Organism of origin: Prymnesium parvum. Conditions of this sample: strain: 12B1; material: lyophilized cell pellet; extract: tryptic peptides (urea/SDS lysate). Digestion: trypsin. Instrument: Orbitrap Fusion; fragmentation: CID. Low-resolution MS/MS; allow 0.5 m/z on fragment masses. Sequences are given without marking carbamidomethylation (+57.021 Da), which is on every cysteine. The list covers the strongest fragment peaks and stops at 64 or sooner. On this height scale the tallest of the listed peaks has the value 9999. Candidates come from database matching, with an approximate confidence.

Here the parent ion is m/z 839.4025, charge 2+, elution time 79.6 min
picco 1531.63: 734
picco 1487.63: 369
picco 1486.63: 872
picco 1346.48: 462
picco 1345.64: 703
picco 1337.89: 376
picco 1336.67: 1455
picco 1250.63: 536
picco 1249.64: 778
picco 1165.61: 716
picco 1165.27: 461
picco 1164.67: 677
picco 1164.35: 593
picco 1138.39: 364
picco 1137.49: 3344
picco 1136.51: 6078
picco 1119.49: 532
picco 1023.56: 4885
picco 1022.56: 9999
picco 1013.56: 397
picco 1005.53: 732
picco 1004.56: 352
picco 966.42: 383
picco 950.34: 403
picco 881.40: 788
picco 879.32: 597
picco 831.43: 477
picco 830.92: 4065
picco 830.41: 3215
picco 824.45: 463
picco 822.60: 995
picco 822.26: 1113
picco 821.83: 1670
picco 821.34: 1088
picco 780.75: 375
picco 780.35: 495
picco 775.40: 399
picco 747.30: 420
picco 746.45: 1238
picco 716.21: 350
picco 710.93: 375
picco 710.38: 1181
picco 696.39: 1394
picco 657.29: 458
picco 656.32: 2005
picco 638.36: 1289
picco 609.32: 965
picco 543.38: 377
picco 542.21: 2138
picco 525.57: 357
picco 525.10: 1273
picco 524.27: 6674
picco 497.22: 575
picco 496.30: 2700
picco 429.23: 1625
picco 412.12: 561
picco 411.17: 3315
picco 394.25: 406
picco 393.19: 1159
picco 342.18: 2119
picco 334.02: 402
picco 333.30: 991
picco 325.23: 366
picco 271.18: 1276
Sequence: (+27.99)-NQASLNPTNTIYDAK 85%
Chemical formula: C71H112N20O27
Calculated monoisotopic mass: 1676.8006 Da
Error: -6.0 ppm
Backbone bonds with an ion: 11 of 14
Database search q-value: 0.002
From protein: Uncharacterized protein (AB1Y20_014575, A0AB34IES0)
Taxon: Prymnesium parvum
Stretches of unproven order: N1-Q2, P7-T8, D13-A14
Peak labels: 1022.56 (y9) | 524.27 (b5-H2O) | 1136.51 (y10) | 1023.56 (y9 M+1) | 1137.49 (y10 M+1) | 411.17 (b4-H2O) | 830.41 (prec-H2O^2+) | 496.30 (y4) | 542.21 (b5) | 342.18 (b3) | 656.32 (b6) | 429.23 (b4) | 1336.67 (y12) | 638.36 (b6-H2O) | 271.18 (b2) | 525.10 (b5-H2O M+1) | 710.38 (y6) | 333.30 (y3) | 609.32 (y5) | 1249.64 (y11) | 1531.63 (b14) | 1005.53 (y9-NH3) | 1165.61 (b11-NH3) | 1345.64 (b12) | 1164.67 (b11-H2O) | 497.22 (y4 M+1) | 1250.63 (y11 M+1) | 1119.49 (y10-NH3) | 824.45 (y7) | 1346.48 (b12 M+1) | 657.29 (b6 M+1) | 543.38 (b5 M+1) | 325.23 (b3-NH3) | 1004.56 (y9-H2O)